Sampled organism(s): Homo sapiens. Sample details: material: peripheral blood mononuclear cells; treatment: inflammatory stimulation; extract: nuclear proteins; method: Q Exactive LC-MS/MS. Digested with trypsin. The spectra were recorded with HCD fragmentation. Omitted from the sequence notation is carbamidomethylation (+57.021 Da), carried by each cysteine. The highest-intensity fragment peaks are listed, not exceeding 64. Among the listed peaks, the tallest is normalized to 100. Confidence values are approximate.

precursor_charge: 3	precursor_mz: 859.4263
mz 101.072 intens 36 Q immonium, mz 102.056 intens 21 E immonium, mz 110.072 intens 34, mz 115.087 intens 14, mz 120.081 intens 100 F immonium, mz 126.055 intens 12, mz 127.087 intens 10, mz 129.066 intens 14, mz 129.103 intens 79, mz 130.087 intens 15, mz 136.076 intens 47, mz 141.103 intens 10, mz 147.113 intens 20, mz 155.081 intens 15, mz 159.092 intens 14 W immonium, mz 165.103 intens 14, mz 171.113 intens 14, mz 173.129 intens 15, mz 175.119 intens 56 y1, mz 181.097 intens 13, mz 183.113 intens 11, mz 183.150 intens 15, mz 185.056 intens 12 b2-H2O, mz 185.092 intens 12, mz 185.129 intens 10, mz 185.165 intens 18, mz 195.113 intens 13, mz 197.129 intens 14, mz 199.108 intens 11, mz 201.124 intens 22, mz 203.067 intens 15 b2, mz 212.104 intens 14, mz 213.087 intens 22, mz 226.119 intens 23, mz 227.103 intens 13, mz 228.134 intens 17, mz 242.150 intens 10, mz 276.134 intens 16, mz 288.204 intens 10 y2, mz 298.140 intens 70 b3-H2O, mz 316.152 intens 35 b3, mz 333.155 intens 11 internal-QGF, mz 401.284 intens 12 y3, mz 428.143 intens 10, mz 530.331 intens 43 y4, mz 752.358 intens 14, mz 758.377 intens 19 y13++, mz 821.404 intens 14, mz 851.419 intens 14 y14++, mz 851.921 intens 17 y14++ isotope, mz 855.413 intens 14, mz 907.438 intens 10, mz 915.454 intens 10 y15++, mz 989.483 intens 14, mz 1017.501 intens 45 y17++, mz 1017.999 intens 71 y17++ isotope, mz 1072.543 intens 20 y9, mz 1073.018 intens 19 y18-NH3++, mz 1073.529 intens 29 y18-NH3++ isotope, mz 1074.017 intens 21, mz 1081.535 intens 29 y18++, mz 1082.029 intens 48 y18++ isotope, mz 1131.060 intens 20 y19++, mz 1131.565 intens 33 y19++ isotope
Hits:
#1 DSIVQGFQWGTREGPLCDELIR 99%
Mods: only the fixed ones
Chemical formula: C112H174N32O36S
Calculated monoisotopic mass: 2575.2489 Da
Precursor mass error: +3.2 ppm
Explained intensity: 55%
Bond coverage: 12 of 21
Protein: 116 kDa U5 small nuclear ribonucleoprotein component (EFTUD2, Q15029)
Protein positions: 764-785